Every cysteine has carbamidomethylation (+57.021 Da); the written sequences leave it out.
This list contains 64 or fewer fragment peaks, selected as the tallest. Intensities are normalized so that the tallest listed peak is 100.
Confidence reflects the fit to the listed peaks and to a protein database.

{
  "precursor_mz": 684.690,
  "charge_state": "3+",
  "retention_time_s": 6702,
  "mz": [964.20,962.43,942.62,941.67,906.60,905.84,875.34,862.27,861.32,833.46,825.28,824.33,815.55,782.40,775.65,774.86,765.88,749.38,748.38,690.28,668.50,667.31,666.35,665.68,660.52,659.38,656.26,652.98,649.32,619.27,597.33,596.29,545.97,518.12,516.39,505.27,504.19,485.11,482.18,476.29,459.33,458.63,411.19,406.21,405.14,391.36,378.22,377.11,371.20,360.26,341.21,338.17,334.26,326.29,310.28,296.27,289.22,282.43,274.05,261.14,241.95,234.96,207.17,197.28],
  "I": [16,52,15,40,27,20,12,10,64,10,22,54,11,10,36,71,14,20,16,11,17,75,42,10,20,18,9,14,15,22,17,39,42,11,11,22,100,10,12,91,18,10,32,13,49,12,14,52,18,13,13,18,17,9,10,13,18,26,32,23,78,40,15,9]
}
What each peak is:
b3+	241.95
y2+	338.17
b4+	405.14
b4+ isotope	406.21
b9++	482.18
b5+	504.19
b5+ isotope	505.27
y8++	545.97
y9++	596.29
b6+	619.27
y10++	652.98
b7+	748.38
y12++	774.86
y13++	824.33
b8+	861.32
b8+ isotope	862.27
y14++	905.84
y15++	941.67
b9+	962.43
Peptide call: GLAYVDELTPEQIREYR
Confidence: 99%
Modified residues: none | Matched intensity: 44% | Cleavages seen: 9 of 16 | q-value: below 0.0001 | Source protein: Glutamine--tRNA ligase (glnS, Q8X9H8) | Residues whose order the peaks leave open: G1-L2, P10-E15, Y16-R17

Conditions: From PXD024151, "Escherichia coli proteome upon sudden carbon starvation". The origin of the sample is Escherichia coli. The study compares the proteome of Escherichia coli in exponential growth in LB with cells that were suddenly shifted to carbon-free M9 salts for 4 hours. Each condition has two biological replicates, analysed label-free. Conditions of this sample: material: cells. For digestion, trypsin was used. Peptides were fragmented with CID and the spectra were recorded on LTQ Orbitrap Elite. Fragment m/z values are accurate only to about 0.5.